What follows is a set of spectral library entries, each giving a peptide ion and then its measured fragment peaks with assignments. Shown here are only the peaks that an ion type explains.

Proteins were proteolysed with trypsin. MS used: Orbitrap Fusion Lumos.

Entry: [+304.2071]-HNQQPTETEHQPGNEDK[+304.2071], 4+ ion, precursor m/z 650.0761
(110.07) 21 = H immonium,
(221.64) 13 = b1(2+),
(278.66) 27 = b2(2+),
(305.21) 11 = tag ion,
(334.18) 16 = b3-NH3(2+),
(342.69) 80 = b3(2+),
(398.21) 11 = b4-NH3(2+),
(406.72) 42 = b4(2+),
(414.28) 11 = a1,
(442.27) 46 = b1,
(451.32) 28 = y1,
(482.26) 35 = y6(2+),
(502.91) 12 = b10(3+),
(537.28) 9 = y7-H2O(2+),
(556.32) 33 = b2,
(566.35) 25 = y2,
(611.81) 13 = b8-H2O(2+),
(614.82) 9 = y8(2+),
(676.83) 9 = b9-NH3(2+),
(684.38) 22 = b3,
(685.34) 10 = b9(2+),
(695.30) 17 = internal PTETEH,
(695.39) 11 = y3,
(753.86) 14 = b10(2+),
(812.43) 27 = b4,
(866.45) 15 = y5,
(884.92) 11 = y13-NH3(2+),
(893.43) 25 = y13(2+),
(963.51) 100 = y6
Confidence: near certain, 99%